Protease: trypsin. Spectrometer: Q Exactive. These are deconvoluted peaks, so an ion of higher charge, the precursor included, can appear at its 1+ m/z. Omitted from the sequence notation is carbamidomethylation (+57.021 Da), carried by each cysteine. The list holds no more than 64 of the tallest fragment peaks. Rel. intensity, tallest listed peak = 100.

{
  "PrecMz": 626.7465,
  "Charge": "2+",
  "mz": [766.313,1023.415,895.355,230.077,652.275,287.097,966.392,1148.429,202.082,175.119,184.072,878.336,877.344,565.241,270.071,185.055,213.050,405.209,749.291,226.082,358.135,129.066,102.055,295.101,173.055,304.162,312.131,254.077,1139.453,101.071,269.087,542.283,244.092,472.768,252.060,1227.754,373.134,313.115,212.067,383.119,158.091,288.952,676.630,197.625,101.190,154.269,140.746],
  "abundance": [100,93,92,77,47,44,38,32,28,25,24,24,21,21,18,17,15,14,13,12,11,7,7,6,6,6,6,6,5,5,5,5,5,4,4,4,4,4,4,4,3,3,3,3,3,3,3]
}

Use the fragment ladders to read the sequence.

The 2+ precursor at m/z 626.7465 corresponds to a neutral mass of 1251.478 Da.

y ions read from the C-terminal end; the starting point is water plus a proton (19.018):
y1 175.119: +156.101 = R
y2 304.162: +129.043 = E
y3 405.209: +101.047 = T
y4 565.241: +160.032 = C(+57.02)
y5 652.275: +87.034 = S
y6 766.313: +114.038 = N
y7 895.355: +129.042 = E
y8 966.392: +71.037 = A
y9 1023.415: +57.023 = G
Step from the final y ion to the whole peptide (MH+): 229.07 = possibly D + N (order not shown)

b series read N-terminus first; origin at a proton (1.007):
b2 230.077: +229.070 = possibly D + N (order not shown)
b3 287.097: +57.020 = G
b4 358.135: +71.038 = A

The steps fix (229.070 Da)GAENSCTER, where a mass stands for residues that they leave open.

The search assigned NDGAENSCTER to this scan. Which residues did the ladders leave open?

229.070 = ND (calculated 229.070)
Whole peptide: calculated 1251.479 Da, measured 1251.478.

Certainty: 0.99
Matched peaks: {"y1": 175.12, "y2": 304.16, "y3": 405.21, "y4": 565.24, "y5": 652.28, "y6": 766.31, "y7": 895.36, "y8": 966.39, "y9": 1023.42, "b2": 230.08, "b3": 287.10, "b4": 358.14, "y1-NH3": 158.09, "y6-NH3": 749.29, "y7-H2O": 877.34, "y7-NH3": 878.34, "b2-H2O": 212.07, "b2-NH3": 213.05, "b3-H2O": 269.09, "b3-NH3": 270.07, "a2": 202.08, "int. GA-CO": 101.07, "int. GA": 129.07, "int. DG": 173.06, "int. EN-H2O": 226.08, "int. EN": 244.09, "int. DGAE": 373.13, "Imm-E": 102.06}